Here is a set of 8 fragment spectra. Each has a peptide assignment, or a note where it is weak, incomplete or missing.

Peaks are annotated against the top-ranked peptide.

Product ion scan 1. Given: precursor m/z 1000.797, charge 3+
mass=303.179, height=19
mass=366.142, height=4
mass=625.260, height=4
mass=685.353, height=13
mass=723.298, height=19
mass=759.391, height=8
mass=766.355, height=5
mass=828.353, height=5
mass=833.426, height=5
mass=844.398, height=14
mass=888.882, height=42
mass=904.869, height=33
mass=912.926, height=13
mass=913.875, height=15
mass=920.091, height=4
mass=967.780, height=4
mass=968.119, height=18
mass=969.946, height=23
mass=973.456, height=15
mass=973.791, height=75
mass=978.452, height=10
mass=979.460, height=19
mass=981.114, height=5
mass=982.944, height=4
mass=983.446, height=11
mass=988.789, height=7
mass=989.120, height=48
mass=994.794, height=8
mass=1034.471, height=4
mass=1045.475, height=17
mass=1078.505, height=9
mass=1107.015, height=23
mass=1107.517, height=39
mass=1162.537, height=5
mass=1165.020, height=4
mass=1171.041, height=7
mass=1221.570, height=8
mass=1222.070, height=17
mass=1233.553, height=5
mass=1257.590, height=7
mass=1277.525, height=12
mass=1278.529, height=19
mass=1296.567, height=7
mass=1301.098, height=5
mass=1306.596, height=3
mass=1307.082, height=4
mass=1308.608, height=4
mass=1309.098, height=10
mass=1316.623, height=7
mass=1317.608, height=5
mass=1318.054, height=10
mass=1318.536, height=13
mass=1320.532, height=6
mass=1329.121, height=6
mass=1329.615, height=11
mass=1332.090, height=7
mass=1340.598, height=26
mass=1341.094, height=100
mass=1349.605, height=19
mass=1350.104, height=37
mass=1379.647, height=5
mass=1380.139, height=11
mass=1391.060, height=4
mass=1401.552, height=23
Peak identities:
y2	303.179
y8	1045.475
y12 2+	766.355
y14 2+	844.398
y15 2+	912.926
y18 2+	1078.505
y19 2+	1107.015
y20 2+	1171.041
y21 2+	1221.570
y24 2+	1329.121
y25 2+	1379.647
y25 3+	920.091
b19 2+	978.452
b25 2+	1349.605
y20-NH3 2+	1162.537
b9-NH3	828.353
b13-NH3	1296.567
b19-NH3 2+	969.946
b20-NH3 2+	1034.471
b25-H2O 2+	1340.598
b25-NH3 2+	1341.094
parent-CH4SO 3+	979.460
parent-H2O 3+	994.794
y19 2+ iso1	1107.517
y21 2+ iso1	1222.070
y24 2+ iso1	1329.615
b25 2+ iso1	1350.104
y25 2+ iso1	1380.139
Matches:
#1 QNTGSATQGPAYHGVNRTDEM(+15.99)LHTDQR | probable, 90%
Intensity explained: 49%; Precursor neutral mass: 2999.369 Da

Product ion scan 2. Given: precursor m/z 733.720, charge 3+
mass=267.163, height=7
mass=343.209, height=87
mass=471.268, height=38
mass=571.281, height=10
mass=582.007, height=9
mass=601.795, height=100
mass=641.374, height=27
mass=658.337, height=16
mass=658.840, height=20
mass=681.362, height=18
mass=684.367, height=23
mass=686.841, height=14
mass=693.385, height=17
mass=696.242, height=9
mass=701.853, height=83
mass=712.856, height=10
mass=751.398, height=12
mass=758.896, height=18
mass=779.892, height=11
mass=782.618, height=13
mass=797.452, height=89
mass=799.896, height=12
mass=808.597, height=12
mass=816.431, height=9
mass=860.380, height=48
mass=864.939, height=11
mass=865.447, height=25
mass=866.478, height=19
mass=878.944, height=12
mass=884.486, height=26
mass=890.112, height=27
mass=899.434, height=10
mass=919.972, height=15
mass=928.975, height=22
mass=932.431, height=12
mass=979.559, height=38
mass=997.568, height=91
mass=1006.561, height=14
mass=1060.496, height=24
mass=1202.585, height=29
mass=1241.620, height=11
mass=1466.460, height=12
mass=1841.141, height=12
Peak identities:
y3	343.209
y4	471.268
y6	641.374
y10	1202.585
y10 2+	601.795
y11 2+	658.337
y12 2+	701.853
b5	571.281
b6	684.367
b7	797.452
b8	884.486
b9	997.568
b8-H2O	866.478
b9-H2O	979.559
y11 2+ iso1	658.840
Matches:
#1 SQVQQLISLPM(+15.99)WMGLQPAR | possible, 45%
#2 SQVQQLISLPMWM(+15.99)GLQPAR | possible, 45%
These differ only in where the modification sits.
Precursor neutral mass: 2198.138 Da

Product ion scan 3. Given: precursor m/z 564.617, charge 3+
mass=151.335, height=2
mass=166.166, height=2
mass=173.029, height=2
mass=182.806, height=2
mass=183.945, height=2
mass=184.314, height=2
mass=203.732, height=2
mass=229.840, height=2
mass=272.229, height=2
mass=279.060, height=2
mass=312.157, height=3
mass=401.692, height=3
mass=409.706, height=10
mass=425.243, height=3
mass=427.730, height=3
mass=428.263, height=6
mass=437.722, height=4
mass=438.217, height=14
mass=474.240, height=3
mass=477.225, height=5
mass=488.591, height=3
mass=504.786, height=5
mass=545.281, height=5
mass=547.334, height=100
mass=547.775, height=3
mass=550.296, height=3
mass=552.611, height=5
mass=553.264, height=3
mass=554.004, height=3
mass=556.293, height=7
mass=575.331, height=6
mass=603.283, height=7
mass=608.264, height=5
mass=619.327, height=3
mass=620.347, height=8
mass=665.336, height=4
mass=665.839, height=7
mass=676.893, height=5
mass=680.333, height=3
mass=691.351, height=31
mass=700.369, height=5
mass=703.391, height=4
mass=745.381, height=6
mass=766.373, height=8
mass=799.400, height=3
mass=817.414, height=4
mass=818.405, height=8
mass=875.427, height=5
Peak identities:
y4	477.225
y5	608.264
y7	818.405
y7 2+	409.706
y8	875.427
y8 2+	438.217
y10 2+	545.281
y14 2+	745.381
b5	474.240
b6	603.283
b8	817.414
b8-H2O	799.400
Matches:
#1 AMASLETIGPLMNGMR | probable, 90%
Intensity explained: 22%; Precursor neutral mass: 1690.829 Da

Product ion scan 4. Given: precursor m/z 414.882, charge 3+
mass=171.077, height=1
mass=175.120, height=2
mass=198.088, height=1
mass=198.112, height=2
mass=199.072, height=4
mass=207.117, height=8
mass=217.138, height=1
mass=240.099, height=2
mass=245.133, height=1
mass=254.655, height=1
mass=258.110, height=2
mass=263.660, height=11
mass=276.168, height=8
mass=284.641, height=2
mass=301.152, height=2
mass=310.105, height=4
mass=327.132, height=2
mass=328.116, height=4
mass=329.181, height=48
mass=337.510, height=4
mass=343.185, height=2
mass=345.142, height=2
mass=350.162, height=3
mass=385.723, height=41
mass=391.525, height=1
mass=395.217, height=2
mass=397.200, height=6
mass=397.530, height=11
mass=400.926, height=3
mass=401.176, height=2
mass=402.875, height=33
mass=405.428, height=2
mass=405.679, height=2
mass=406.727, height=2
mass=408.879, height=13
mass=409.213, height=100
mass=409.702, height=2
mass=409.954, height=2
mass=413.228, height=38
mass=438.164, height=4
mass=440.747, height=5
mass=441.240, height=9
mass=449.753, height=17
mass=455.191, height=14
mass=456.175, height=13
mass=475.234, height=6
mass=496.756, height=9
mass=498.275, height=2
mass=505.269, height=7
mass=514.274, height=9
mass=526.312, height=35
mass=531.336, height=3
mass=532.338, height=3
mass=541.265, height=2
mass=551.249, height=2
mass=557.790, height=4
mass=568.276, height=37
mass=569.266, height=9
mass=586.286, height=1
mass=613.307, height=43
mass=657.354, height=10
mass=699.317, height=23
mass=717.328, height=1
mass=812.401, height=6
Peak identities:
y1	175.120
y2	276.168
y3	413.228
y3 2+	207.117
y4	526.312
y4 2+	263.660
y5	657.354
y5 2+	329.181
y6 2+	385.723
y7 2+	449.753
y8 2+	514.274
y8 3+	343.185
y9 2+	557.790
b3	345.142
b5	586.286
b6	717.328
y3-H2O	395.217
y3-H2O 2+	198.112
y4-H2O 2+	254.655
y7-H2O 2+	440.747
y7-NH3 2+	441.240
y8-H2O 2+	505.269
b2-H2O	198.088
b2-NH3	199.072
b3-H2O	327.132
b3-NH3	328.116
b4-H2O	455.191
b4-NH3	456.175
b5-H2O	568.276
b6-H2O	699.317
b7-H2O	812.401
b8-H2O 2+	475.234
parent-H2O 3+	408.879
internal LM-CO	217.138
internal EQ-H2O	240.099
internal LM	245.133
internal EQ	258.110
Matches:
#1 QSEQLMIHTR | confident, 99%
Intensity explained: 60%; Precursor neutral mass: 1241.624 Da

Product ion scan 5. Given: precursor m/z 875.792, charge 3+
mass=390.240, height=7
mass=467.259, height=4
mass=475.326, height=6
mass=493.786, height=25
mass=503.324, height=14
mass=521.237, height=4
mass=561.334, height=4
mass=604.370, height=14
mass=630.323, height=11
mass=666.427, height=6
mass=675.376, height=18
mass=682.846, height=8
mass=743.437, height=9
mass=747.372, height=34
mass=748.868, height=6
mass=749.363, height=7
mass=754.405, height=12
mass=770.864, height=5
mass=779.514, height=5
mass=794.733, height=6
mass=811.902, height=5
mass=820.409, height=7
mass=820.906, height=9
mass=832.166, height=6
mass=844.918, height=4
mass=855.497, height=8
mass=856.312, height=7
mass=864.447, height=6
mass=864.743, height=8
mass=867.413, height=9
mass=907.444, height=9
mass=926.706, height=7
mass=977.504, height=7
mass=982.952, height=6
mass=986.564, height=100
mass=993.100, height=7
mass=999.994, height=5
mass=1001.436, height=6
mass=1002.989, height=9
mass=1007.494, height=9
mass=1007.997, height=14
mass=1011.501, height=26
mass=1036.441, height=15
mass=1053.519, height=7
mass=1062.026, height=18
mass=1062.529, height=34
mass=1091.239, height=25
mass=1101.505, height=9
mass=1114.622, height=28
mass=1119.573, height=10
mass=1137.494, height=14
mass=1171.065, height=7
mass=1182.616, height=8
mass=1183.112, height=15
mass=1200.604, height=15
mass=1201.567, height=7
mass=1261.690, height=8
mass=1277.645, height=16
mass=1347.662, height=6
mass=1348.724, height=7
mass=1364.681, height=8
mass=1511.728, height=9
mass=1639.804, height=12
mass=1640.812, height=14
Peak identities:
y5	561.334
y6	675.376
y9	986.564
y9 2+	493.786
y10	1114.622
y11	1261.690
y12	1348.724
y19 2+	1011.501
y20 2+	1062.026
b3	390.240
b4	503.324
b5	604.370
b8	977.504
b10	1119.573
b12	1277.645
b13	1364.681
b15	1639.804
y19-NH3 2+	1002.989
y20-NH3 2+	1053.519
a4	475.326
y20 2+ iso1	1062.529
b15 iso1	1640.812
Matches:
#1 LLYITPEM(+15.99)AASASFQPTLNSLVSR | probable, 90%
Intensity explained: 51%; Precursor neutral mass: 2624.354 Da

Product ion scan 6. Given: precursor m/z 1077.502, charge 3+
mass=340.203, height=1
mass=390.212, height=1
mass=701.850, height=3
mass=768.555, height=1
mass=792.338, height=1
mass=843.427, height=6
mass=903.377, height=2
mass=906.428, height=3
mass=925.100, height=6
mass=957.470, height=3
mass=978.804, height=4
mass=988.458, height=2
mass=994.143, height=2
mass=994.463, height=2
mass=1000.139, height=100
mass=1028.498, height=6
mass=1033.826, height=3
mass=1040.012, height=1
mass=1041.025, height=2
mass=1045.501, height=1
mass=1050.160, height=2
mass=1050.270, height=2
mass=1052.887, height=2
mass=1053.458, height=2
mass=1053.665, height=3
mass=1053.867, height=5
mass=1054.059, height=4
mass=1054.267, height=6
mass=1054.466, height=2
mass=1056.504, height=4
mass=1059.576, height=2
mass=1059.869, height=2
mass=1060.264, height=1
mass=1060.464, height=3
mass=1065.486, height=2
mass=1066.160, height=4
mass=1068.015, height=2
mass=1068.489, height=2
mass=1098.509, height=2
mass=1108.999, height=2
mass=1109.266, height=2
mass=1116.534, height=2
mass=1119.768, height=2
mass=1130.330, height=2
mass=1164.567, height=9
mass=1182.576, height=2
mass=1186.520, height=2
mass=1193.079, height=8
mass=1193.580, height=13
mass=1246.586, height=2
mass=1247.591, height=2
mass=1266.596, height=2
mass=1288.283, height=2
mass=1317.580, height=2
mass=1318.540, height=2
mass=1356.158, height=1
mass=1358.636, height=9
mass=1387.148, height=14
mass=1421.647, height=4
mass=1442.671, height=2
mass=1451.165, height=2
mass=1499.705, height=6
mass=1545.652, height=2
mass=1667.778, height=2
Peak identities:
y3	390.212
y12	1246.586
y13 2+	701.850
y16 2+	843.427
y19 2+	957.470
y23 2+	1164.567
y24 2+	1193.079
y25 2+	1266.596
y27 2+	1358.636
y28 2+	1387.148
y30 2+	1499.705
y30 3+	1000.139
y31 3+	1033.826
b9	903.377
b16	1545.652
y29-NH3 2+	1442.671
y24 2+ iso1	1193.580
y12 iso1	1247.591
Matches:
#1 MTPQGPSM(+15.99)GPPGYGGNPSVRPGLAQSGMDQSR | probable, 90%
Intensity explained: 63%; Precursor neutral mass: 3229.484 Da

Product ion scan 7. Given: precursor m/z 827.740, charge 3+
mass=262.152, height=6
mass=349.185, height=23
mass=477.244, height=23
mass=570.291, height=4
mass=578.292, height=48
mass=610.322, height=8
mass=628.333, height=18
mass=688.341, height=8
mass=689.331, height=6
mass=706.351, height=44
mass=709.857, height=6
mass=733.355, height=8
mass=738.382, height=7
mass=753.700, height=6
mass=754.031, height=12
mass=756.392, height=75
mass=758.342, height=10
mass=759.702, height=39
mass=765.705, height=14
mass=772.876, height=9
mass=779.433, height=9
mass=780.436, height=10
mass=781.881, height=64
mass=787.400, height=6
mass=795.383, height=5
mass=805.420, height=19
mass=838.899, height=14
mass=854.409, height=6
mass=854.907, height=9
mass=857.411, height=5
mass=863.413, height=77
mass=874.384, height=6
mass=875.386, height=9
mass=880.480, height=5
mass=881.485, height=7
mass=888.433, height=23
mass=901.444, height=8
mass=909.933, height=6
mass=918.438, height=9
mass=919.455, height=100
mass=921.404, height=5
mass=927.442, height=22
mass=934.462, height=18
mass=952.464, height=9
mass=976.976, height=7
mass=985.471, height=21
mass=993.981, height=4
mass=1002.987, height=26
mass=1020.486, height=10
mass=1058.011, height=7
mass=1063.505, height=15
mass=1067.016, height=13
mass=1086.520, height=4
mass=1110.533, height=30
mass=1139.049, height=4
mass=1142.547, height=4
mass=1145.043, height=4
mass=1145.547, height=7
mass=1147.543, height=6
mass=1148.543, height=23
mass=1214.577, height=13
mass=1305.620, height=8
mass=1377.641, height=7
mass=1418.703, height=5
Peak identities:
y2	262.152
y3	349.185
y4	477.244
y5	578.292
y6	706.351
y7	805.420
y8	934.462
y9	1063.505
y13 2+	733.355
y14 2+	781.881
y15 2+	863.413
y16 2+	927.442
y17 2+	976.976
y18 2+	1020.486
y21 3+	765.705
b7	628.333
b8	756.392
b9	919.455
b11	1147.543
b13	1305.620
b14	1418.703
y6-H2O	688.341
y6-NH3	689.331
y14-H2O 2+	772.876
y15-H2O 2+	854.409
y15-NH3 2+	854.907
y16-H2O 2+	918.438
y21-H2O 2+	1139.049
b7-H2O	610.322
b8-H2O	738.382
b9-H2O	901.444
internal PASSVQ	570.291
Matches:
#1 VSPASSVQYPMSALEEVQTQSSR | confident, 99%
Intensity explained: 66%; Precursor neutral mass: 2480.198 Da

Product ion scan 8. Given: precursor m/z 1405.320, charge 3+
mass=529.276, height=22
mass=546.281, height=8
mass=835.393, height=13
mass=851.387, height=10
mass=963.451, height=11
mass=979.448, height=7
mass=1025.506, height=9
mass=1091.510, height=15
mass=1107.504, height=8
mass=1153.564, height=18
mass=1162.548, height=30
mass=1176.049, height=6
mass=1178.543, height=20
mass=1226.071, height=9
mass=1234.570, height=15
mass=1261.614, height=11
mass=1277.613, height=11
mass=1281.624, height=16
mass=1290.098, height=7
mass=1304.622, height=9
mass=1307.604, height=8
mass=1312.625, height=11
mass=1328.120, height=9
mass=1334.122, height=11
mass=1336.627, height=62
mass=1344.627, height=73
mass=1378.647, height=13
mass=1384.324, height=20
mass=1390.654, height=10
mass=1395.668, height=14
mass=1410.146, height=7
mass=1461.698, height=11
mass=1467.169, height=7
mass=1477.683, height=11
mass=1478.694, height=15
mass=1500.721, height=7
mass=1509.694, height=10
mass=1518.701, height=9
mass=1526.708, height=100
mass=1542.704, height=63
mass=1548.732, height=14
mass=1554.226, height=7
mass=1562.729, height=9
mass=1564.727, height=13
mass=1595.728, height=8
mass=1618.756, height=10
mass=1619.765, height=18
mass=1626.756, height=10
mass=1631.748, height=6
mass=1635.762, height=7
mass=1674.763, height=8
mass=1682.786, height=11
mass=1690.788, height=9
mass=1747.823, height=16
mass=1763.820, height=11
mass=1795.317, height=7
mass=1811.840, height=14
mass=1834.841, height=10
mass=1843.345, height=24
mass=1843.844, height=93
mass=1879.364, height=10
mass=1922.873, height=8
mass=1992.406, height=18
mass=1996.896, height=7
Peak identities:
y4	546.281
y7	835.393
y8	963.451
y9	1091.510
y10	1162.548
y11	1261.614
y12	1390.654
y13	1461.698
y14	1548.732
y15	1619.765
y16	1747.823
y25 2+	1336.627
y26 2+	1410.146
y27 2+	1467.169
y35 2+	1843.345
b5	529.276
b11	1025.506
b12	1153.564
b13	1281.624
b14	1395.668
b15	1542.704
b30 2+	1526.708
b36 2+	1834.841
y25-CH4SO 2+	1304.622
y25-NH3 2+	1328.120
b14-NH3	1378.647
y35 2+ iso1	1843.844
Matches:
#1 DRVSAPPGSSAQQNM(+15.99)PPQMM(+15.99)GGPIQASAEVAQQGTMWQGR | unlikely, 25%
#2 DRVSAPPGSSAQQNM(+15.99)PPQM(+15.99)MGGPIQASAEVAQQGTMWQGR | unlikely, 25%
#3 DRVSAPPGSSAQQNMPPQMM(+15.99)GGPIQASAEVAQQGTM(+15.99)WQGR | unlikely, 15%
#4 DRVSAPPGSSAQQNMPPQM(+15.99)MGGPIQASAEVAQQGTM(+15.99)WQGR | unlikely, 15%
These differ only in where the modification sits.
Precursor neutral mass: 4212.938 Da

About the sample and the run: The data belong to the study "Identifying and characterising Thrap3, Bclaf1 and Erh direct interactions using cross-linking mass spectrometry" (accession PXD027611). The sample was taken from Mus musculus. Sample conditions: strain: mouse embryonic stem cells; material: nuclear extract; treatment: DSSO cross-linking; extract: anti-ARID1A immunoprecipitation, high-pH reversed-phase fractionated. Protein cleavage by trypsin. The instrument in this experiment was Orbitrap Fusion Lumos; ions were fragmented by CID.